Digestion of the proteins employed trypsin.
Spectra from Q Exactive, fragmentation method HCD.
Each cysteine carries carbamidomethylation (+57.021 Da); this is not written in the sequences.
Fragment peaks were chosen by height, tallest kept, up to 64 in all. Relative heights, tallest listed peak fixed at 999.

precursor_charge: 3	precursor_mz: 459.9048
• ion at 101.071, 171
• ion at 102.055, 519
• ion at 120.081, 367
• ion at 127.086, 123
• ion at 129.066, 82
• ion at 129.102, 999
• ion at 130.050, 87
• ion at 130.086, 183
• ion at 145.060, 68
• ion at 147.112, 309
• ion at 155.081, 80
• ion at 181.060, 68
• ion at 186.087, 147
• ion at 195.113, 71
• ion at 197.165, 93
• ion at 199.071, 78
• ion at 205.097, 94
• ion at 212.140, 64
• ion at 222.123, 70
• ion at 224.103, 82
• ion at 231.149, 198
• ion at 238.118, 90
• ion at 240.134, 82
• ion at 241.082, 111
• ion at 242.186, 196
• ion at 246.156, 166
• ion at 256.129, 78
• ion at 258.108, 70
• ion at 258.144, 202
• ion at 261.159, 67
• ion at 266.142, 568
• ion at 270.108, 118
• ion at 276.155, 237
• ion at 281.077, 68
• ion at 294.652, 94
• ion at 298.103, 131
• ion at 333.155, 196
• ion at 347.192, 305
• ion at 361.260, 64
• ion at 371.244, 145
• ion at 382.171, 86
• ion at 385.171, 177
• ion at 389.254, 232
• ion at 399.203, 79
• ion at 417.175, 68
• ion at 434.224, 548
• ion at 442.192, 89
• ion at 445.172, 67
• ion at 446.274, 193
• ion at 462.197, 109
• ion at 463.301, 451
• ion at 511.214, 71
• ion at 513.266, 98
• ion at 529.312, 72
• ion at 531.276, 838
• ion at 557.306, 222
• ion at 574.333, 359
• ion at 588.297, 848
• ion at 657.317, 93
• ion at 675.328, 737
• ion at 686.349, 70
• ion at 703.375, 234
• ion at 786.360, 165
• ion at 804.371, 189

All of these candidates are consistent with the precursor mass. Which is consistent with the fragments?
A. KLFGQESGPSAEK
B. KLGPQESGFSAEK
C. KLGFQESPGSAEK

The answer is A. The matched b and y ions number 15 for A, 6 for B and 12 for C.

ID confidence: high
Explained peaks:
147.112  y1
276.155  y2
347.192  y3
434.224  y4
531.276  y5
266.142  y5^2
588.297  y6
294.652  y6^2
675.328  y7
804.371  y8
242.186  b2
389.254  b3
446.274  b4
574.333  b5
703.375  b6
129.102  y1-H2O
130.086  y1-NH3
258.144  y2-H2O
513.266  y5-H2O
657.317  y7-H2O
786.360  y8-H2O
371.244  b3-H2O
557.306  b5-NH3
686.349  b6-NH3
361.260  a3
127.086  internal GP-CO
145.060  internal SG
155.081  internal GP
186.087  internal GQ
205.097  internal FG
238.118  internal PSA-H2O
256.129  internal PSA
258.108  internal QE
261.159  internal LF
333.155  internal FGQ
385.171  internal PSAE
462.197  internal FGQE
101.071  imm. Q
102.055  imm. E
120.081  imm. F